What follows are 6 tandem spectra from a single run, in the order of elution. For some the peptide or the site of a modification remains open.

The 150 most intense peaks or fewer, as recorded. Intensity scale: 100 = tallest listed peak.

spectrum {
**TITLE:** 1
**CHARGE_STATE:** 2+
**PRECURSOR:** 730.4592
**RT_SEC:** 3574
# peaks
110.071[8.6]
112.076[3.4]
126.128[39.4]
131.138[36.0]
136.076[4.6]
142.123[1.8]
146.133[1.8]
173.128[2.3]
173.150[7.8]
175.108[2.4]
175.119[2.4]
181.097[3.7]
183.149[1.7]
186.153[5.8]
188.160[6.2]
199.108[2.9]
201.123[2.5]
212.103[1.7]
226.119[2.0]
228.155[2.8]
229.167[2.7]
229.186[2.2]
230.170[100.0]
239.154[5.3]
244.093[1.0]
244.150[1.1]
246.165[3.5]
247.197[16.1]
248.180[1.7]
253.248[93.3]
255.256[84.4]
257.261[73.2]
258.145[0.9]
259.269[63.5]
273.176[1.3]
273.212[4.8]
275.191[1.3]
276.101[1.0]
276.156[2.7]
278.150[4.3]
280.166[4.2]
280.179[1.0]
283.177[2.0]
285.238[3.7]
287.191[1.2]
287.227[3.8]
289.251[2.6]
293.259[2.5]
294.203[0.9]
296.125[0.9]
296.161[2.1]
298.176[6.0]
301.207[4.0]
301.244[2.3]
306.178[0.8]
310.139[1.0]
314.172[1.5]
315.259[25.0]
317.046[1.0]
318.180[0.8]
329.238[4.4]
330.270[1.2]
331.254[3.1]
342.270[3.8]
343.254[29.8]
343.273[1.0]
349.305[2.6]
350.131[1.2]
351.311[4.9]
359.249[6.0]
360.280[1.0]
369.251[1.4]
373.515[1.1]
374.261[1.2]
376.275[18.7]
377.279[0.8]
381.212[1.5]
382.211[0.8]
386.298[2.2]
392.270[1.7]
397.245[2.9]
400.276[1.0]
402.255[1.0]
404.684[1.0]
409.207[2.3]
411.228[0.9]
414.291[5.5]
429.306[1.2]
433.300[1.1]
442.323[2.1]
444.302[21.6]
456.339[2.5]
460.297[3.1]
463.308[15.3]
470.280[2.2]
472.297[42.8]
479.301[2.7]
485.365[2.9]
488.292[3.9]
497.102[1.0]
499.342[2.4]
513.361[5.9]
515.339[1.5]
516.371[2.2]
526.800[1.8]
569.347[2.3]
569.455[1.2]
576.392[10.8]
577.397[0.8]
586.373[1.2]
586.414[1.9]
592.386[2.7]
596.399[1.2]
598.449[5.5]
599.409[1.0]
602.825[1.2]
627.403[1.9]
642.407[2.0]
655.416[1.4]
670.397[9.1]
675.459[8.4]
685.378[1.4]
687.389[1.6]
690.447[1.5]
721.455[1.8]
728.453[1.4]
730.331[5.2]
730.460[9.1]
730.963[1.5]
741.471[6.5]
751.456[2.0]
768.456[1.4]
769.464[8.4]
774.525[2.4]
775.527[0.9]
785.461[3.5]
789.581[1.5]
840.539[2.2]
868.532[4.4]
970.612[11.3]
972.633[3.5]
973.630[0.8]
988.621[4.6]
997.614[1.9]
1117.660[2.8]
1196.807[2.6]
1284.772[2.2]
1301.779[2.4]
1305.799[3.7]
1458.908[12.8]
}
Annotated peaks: none made
Potential peptides: unknown

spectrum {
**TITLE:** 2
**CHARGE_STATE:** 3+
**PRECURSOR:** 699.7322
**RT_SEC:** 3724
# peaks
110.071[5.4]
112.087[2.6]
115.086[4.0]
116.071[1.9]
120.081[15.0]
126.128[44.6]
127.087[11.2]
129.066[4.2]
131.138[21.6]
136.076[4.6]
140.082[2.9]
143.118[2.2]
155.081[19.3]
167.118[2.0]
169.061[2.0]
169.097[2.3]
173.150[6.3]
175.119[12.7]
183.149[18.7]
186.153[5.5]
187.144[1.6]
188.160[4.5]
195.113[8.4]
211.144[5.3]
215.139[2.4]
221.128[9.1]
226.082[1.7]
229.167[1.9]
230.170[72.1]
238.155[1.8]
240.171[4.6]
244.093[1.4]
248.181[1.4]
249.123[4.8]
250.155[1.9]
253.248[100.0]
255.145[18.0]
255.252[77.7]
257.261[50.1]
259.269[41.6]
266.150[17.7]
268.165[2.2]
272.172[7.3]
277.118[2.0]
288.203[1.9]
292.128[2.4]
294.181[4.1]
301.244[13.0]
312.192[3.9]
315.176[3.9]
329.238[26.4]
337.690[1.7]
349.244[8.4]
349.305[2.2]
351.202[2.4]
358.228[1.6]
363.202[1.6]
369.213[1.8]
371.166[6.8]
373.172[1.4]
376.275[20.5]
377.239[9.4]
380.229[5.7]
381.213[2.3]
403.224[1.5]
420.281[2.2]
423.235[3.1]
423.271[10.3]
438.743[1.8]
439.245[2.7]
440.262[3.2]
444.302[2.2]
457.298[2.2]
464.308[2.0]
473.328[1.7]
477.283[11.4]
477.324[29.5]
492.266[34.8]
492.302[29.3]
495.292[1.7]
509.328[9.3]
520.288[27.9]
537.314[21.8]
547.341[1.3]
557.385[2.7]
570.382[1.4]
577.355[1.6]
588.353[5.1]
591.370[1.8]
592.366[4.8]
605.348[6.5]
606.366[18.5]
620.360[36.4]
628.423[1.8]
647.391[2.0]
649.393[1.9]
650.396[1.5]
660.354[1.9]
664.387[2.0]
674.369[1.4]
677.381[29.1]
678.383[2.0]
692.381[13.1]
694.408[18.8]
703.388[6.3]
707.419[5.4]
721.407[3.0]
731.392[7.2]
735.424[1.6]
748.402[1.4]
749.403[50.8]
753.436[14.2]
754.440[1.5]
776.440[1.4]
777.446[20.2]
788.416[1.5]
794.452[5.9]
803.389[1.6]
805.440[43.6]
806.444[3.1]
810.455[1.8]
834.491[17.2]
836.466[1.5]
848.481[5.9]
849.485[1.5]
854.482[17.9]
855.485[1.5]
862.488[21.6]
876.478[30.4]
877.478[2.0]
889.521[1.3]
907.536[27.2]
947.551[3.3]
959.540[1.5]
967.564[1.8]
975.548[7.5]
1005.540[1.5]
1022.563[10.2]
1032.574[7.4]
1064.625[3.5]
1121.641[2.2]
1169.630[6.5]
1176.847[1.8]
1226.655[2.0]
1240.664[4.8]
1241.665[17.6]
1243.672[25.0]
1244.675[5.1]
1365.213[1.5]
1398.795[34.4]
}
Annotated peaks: y1+ +K(tmt) at 376.275 | y2+ +T at 477.324 | y3+ +E at 606.366 | y4+ +F at 753.436 | y5+ +T at 854.482 | y6+ +I at 967.564 | y7+ +P at 1064.625 | y8+ +G at 1121.641 | b1+ +(tmt)-V at 329.238 | b2+ +Y at 492.302 | b3+ +Q at 620.360 | b4+ +G at 677.381 | b5+ +Q at 805.440 | b6+ +A at 876.478 | b7+ +V at 975.548 | b8+ +G at 1032.574 | y3-H2O+ at 588.353 | y4-H2O+ at 735.424 | y5-H2O+ at 836.466 | b4-NH3+ at 660.354 | b5-NH3+ at 788.416 | a1+ at 301.244 | a2+ at 464.308 | a3+ at 592.366 | a5+ at 777.446 | a6+ at 848.481 | a7+ at 947.551 | int(GPI) at 268.165 | int(PIT-H2O) at 294.181 | int(PIT) at 312.192 | int(GPIT) at 369.213 | immonium F at 120.081 | immonium Y at 136.076 | cleaved tag at 230.170 | reporter ion at 126.128 | reporter ion at 131.138 | b4+ M+1 at 678.383 | y4+ M+1 at 754.440 | b5+ M+1 at 806.444 | a6+ M+1 at 849.485 | y5+ M+1 at 855.485 | b6+ M+1 at 877.478
Potential peptides:
1. (tmt)-VYQGQAVGPITFETK(tmt) as its M+1 isotope (confidence 0.99)
Stretches of unproven order: none

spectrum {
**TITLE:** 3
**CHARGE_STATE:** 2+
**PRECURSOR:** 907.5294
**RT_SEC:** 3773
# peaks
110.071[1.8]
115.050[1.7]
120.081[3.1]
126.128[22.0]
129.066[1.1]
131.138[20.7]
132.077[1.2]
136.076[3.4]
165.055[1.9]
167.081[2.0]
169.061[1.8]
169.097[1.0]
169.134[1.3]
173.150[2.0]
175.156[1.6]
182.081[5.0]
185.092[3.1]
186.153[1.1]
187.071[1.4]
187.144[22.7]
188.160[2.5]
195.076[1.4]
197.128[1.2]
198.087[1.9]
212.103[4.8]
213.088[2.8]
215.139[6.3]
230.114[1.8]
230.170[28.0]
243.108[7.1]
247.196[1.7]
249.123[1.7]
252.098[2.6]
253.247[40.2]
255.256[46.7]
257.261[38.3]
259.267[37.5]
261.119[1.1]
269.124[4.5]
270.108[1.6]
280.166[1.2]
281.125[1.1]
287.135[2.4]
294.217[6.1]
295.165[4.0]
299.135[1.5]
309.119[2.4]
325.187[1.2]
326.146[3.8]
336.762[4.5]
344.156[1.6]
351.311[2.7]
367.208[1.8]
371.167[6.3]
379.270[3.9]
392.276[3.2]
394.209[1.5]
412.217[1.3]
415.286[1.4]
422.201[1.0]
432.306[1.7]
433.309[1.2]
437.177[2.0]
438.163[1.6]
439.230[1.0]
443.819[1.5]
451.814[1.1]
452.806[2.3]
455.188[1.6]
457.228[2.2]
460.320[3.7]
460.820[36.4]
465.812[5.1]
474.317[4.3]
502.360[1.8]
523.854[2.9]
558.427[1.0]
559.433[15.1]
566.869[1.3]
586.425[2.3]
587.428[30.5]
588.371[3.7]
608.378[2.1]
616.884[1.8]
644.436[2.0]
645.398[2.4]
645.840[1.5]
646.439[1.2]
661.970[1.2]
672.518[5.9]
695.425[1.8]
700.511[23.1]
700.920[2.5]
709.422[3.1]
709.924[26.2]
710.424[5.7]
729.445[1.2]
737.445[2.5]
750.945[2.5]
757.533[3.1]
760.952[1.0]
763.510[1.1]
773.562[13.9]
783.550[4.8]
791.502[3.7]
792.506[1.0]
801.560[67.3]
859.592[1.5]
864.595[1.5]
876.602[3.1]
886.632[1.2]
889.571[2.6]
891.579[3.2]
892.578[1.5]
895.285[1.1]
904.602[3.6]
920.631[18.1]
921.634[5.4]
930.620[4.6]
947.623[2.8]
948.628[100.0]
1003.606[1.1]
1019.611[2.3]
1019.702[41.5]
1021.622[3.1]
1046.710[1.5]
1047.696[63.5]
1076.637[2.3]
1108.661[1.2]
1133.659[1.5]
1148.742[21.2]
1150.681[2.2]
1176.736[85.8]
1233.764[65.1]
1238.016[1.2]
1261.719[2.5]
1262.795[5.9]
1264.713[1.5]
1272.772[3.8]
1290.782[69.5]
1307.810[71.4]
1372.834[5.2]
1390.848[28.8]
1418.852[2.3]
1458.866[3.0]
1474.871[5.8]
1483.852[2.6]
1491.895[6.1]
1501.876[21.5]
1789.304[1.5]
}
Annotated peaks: y1+ +Y at 182.081 | y2+ +L at 295.165 | b1+ +(tmt)-K(tmt) at 587.428 | b2+ +L at 700.511 | b3+ +T at 801.560 | b4+ +F at 948.628 | b5+ +V at 1047.696 | b6+ +E at 1176.736 | b7+ +G at 1233.764 | b8+ +G at 1290.782 | b9+ +Q at 1418.852 | b9++ at 709.924 | b3-H2O+ at 783.550 | b4-H2O+ at 930.620 | b7-H2O++ at 608.378 | b8-H2O+ at 1272.772 | b9-H2O++ at 700.920 | b10-H2O+ at 1501.876 | a1+ at 559.433 | a2+ at 672.518 | a3+ at 773.562 | a4+ at 920.631 | a5+ at 1019.702 | a6+ at 1148.742 | a8+ at 1262.795 | a9+ at 1390.848 | int(GG) at 115.050 | int(EG-H2O) at 169.061 | int(EG) at 187.071 | int(LT-CO) at 187.144 | int(LT-H2O) at 197.128 | int(QT-H2O) at 212.103 | int(LT) at 215.139 | int(QT) at 230.114 | int(GGQ) at 243.108 | int(TF) at 249.123 | int(GQT-H2O) at 269.124 | int(GQT) at 287.135 | int(GGQT) at 344.156 | immonium F at 120.081 | immonium Y at 136.076 | cleaved tag at 230.170 | reporter ion at 126.128 | reporter ion at 131.138 | b9++ M+1 at 710.424 | a4+ M+1 at 921.634
Potential peptides:
1. (tmt)-K(tmt)LTFVEGGQTLY (confidence 0.99)
Precursor error: +2.8 ppm | Peptide ends: one end was not made by the enzyme | Stretches of unproven order: none

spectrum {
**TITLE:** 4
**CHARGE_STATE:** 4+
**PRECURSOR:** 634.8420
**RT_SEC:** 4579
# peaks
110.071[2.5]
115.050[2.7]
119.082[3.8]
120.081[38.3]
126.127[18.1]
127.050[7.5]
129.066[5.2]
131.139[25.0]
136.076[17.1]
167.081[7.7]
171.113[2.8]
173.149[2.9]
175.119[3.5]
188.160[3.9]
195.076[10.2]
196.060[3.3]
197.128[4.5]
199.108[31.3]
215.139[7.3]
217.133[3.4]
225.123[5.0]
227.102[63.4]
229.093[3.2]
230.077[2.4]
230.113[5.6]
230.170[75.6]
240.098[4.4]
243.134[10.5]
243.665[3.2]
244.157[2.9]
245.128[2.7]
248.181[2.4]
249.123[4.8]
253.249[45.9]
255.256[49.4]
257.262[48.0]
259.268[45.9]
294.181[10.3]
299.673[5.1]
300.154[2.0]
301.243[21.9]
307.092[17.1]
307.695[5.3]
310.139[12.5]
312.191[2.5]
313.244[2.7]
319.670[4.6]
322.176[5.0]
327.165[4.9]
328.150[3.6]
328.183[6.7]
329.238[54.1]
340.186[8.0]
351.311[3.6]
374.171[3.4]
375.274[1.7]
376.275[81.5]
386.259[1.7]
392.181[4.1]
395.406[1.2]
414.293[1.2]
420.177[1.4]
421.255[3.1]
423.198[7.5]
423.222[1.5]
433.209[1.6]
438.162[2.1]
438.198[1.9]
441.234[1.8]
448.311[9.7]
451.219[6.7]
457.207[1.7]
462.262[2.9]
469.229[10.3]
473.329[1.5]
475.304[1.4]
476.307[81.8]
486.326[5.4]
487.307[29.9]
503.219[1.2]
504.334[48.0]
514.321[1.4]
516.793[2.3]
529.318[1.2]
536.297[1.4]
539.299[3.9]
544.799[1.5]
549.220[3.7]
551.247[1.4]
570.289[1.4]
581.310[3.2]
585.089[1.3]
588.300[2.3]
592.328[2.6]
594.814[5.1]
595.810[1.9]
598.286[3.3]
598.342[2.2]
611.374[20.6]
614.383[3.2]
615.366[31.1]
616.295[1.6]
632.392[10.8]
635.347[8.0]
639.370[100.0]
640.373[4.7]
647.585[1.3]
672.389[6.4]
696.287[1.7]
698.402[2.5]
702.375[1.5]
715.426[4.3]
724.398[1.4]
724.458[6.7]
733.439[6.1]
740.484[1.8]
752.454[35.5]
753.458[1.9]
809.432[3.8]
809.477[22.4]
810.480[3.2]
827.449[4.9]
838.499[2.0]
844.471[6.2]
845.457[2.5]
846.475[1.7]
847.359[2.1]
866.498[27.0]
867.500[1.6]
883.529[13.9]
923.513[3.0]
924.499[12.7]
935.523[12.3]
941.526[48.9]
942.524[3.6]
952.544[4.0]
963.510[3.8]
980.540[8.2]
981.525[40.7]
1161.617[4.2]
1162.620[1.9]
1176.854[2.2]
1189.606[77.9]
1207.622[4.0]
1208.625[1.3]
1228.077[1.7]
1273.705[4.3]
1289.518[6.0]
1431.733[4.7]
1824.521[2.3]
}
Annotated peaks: y1+ +K(tmt) at 376.275 | y2+ +Q at 504.334 | y3+ +Q at 632.392 | y4+ +T(-h2o) at 715.426 | y5+ +E at 844.471 | y6+ +P at 941.526 | y7++ +F at 544.799 | b1+ +(tmt)-V at 329.238 | b2+ +F at 476.307 | b3+ +Y at 639.370 | b4+ +L at 752.454 | b5+ +G at 809.477 | b6+ +G at 866.498 | b7+ +N at 980.540 | y2-H2O+ at 486.326 | y2-NH3+ at 487.307 | y2-NH3++ at 244.157 | y3-H2O+ at 614.383 | y3-NH3+ at 615.366 | y4-NH3+ at 698.402 | y5-NH3+ at 827.449 | y6-H2O+ at 923.513 | y6-NH3+ at 924.499 | y6-H2O++ at 462.262 | b7-NH3+ at 963.510 | b9-NH3+ at 1189.606 | b11-NH3+ at 1431.733 | a1+ at 301.243 | a2+ at 448.311 | a3+ at 611.374 | a4+ at 724.458 | a6+ at 838.499 | a7+ at 952.544 | int(GG) at 115.050 | int(LG) at 171.113 | int(PE-CO) at 199.108 | int(EI-CO) at 215.139 | int(FP-CO) at 217.133 | int(EI-H2O) at 225.123 | int(PE) at 227.102 | int(GGN) at 229.093 | int(EI) at 243.134 | int(FP) at 245.128 | int(PET(-h2o)) at 310.139 | int(PEI-H2O) at 322.176 | int(PEI) at 340.186 | int(EFP) at 374.171 | int(PET(-h2o)Q) at 438.198 | int(FPET(-h2o)) at 457.207 | int(PEIE) at 469.229 | int(PEIEF) at 616.295 | immonium F at 120.081 | immonium Y at 136.076 | cleaved tag at 230.170 | reporter ion at 126.127 | reporter ion at 131.139 | b3+ M+1 at 640.373 | b4+ M+1 at 753.458 | b5+ M+1 at 810.480 | b6+ M+1 at 867.500 | y6+ M+1 at 942.524
Potential peptides:
1. (tmt)-VFYLGGNPEIEFPET(-h2o)QQK(tmt) (confidence 0.60)
2. (tmt)-VFYLGGNPEIEFPE(-h2o)TQQK(tmt) (confidence 0.30)
The doubt is over which residue is modified.

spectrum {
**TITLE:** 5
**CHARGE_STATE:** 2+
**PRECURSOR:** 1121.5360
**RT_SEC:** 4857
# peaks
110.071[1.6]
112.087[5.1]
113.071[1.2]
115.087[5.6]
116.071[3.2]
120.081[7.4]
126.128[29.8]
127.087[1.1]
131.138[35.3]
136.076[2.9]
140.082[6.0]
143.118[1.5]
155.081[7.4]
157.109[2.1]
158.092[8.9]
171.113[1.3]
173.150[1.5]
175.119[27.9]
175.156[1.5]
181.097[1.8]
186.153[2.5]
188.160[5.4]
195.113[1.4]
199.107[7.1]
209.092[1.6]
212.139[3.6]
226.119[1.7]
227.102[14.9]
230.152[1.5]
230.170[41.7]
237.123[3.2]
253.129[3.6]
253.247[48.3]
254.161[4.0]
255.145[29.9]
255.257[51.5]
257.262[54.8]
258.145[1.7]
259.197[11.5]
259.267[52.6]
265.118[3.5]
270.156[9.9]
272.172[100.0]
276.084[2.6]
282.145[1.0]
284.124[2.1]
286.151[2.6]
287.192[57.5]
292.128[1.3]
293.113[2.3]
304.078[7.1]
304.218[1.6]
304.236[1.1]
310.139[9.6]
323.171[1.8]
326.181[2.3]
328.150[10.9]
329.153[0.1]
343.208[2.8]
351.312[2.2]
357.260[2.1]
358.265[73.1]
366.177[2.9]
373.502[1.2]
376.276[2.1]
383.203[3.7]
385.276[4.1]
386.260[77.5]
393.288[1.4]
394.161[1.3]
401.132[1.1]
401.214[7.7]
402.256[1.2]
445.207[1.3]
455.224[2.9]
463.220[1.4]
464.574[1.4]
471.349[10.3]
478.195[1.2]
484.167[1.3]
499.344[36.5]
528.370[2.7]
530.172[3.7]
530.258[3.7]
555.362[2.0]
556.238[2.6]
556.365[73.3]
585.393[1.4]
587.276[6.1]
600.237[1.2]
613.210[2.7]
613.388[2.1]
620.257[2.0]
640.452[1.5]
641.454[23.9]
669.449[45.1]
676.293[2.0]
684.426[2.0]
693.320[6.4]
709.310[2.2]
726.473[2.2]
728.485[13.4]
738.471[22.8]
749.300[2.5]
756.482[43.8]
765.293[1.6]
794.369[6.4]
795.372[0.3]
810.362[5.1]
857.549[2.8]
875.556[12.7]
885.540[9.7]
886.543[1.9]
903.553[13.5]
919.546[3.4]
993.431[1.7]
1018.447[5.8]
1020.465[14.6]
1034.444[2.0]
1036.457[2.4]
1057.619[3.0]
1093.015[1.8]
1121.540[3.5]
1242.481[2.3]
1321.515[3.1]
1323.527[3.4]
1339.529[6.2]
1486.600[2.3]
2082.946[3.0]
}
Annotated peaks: y1+ +R at 175.119 | y2+ +P at 272.172 | y3+ +E at 401.214 | y4+ +E at 530.258 | y5+ +Y at 693.320 | y6+ +T at 794.369 | y8+ +P[+15.9949]E at 1036.457 | y10+ +GC[+45.9877] at 1242.481 | y11+ +P at 1339.529 | y12+ +F at 1486.600 | b1+ +[+229.1629]-G at 287.192 | b2+ +V at 386.260 | b3+ +L at 499.344 | b4+ +G at 556.365 | b5+ +L at 669.449 | b6+ +S at 756.482 | b7+ +F at 903.553 | b9+ +PG at 1057.619 | y1-H2O+ at 157.109 | y1-NH3+ at 158.092 | y2-H2O+ at 254.161 | y2-NH3+ at 255.145 | y3-H2O+ at 383.203 | y5-NH3+ at 676.293 | y8-H2O+ at 1018.447 | y11-H2O+ at 1321.515 | b6-H2O+ at 738.471 | b7-H2O+ at 885.540 | a1+ at 259.197 | a2+ at 358.265 | a3+ at 471.349 | a4+ at 528.370 | a5+ at 641.454 | a6+ at 728.485 | a7+ at 875.556 | precursor++ at 1121.540 | int(PG-CO) at 127.087 | int(LG-CO) at 143.118 | int(PG) at 155.081 | int(LG) at 171.113 | int(EP-CO) at 199.107 | int(EP-H2O) at 209.092 | int(EP) at 227.102 | int(TY-CO) at 237.123 | int(GLS) at 258.145 | int(TY) at 265.118 | int(YE) at 293.113 | int(PGC[+45.9877]) at 304.078 | int(ETY) at 394.161 | int(P[+15.9949]ETYEE) at 765.293 | immonium R-NH3 at 112.087 | immonium F at 120.081 | immonium Y at 136.076 | cleaved tag at 230.170 | reporter ion at 126.128 | reporter ion at 131.138 | y6+ M+1 at 795.372 | b7-H2O+ M+1 at 886.543
Potential peptides:
1. [+229.1629]-GVLGLSFPGC[+45.9877]P[+15.9949]ETYEEPR (confidence 0.30)
2. [+229.1629]-GVLGLSFP[+15.9949]GC[+45.9877]PETYEEPR (confidence 0.10)
The doubt is over which residue is modified.

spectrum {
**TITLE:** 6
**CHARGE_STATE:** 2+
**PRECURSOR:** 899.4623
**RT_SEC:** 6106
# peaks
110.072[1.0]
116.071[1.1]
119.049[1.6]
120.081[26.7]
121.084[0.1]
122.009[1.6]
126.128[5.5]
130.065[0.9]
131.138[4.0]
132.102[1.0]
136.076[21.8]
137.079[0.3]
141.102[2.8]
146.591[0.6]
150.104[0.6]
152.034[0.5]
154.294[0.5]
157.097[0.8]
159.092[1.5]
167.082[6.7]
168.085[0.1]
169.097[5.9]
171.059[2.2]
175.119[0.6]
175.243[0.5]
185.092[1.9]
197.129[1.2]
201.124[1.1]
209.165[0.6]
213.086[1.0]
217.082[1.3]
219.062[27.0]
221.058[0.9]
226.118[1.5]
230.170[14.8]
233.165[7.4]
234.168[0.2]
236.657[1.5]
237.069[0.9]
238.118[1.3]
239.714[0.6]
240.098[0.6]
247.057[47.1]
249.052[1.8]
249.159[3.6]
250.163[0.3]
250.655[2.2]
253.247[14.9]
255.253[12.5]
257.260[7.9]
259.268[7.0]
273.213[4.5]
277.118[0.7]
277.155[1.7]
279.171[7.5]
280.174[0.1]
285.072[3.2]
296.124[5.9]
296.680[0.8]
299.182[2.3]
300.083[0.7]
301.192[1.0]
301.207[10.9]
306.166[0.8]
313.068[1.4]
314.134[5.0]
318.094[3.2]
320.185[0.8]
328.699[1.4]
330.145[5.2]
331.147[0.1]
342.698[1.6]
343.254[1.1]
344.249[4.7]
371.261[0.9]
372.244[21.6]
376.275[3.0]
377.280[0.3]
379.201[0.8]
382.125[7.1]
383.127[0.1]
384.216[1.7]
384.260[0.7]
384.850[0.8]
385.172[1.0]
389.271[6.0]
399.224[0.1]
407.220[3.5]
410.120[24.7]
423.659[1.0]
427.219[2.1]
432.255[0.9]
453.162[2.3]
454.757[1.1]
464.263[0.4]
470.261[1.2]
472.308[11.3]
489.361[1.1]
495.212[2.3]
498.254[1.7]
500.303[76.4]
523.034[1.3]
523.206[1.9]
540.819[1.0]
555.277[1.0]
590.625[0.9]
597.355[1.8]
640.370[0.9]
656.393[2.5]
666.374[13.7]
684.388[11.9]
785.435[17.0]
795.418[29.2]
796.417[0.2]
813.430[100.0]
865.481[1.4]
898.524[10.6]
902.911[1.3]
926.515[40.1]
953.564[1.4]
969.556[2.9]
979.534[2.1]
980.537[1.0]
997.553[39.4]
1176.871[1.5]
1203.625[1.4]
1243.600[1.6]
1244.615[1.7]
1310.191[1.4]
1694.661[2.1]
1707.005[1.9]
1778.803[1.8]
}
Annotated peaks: y1+ +L at 132.102 | y2+ +F at 279.171 | b1+ +[+229.1629]-A at 301.207 | b2+ +A at 372.244 | b3+ +Q at 500.303 | b4+ +P at 597.355 | b5+ +S at 684.388 | b6+ +E at 813.430 | b7+ +I at 926.515 | b8+ +A at 997.553 | b10+ +PC[+45.9877] at 1243.600 | b5-H2O+ at 666.374 | b6-H2O+ at 795.418 | b8-H2O+ at 979.534 | a1+ at 273.213 | a2+ at 344.249 | a3+ at 472.308 | a5+ at 656.393 | a6+ at 785.435 | a7+ at 898.524 | a8+ at 969.556 | int(AP-CO) at 141.102 | int(PS-CO) at 157.097 | int(PS-H2O) at 167.082 | int(AP) at 169.097 | int(PS) at 185.092 | int(SE) at 217.082 | int(PC[+45.9877]-CO) at 219.062 | int(QP) at 226.118 | int(PC[+45.9877]) at 247.057 | int(YL-CO) at 249.159 | int(YL) at 277.155 | int(C[+45.9877]Y-CO) at 285.072 | int(PSE-H2O) at 296.124 | int(C[+45.9877]Y) at 313.068 | int(PSE) at 314.134 | int(APC[+45.9877]) at 318.094 | int(PC[+45.9877]Y) at 410.120 | int(PSEI) at 427.219 | int(PSEIA) at 498.254 | int(PC[+45.9877]YL) at 523.206 | immonium F at 120.081 | immonium Y at 136.076 | cleaved tag at 230.170 | reporter ion at 126.128 | reporter ion at 131.138 | immonium F M+1 at 121.084 | immonium Y M+1 at 137.079 | int(PS-H2O) M+1 at 168.085 | int(YL-CO) M+1 at 250.163 | y2+ M+1 at 280.174 | b6-H2O+ M+1 at 796.417 | b8-H2O+ M+1 at 980.537
Potential peptides:
1. [+229.1629]-AAQPSEIAPC[+45.9877]YLFL (confidence 0.90)

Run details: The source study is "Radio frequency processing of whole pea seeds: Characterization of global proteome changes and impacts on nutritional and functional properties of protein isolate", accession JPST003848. Sampled organism(s): Lathyrus oleraceus subsp. oleraceus. Sample details: material: seed protein isolate. Protease used: trypsin. Analysis was carried out on Q Exactive.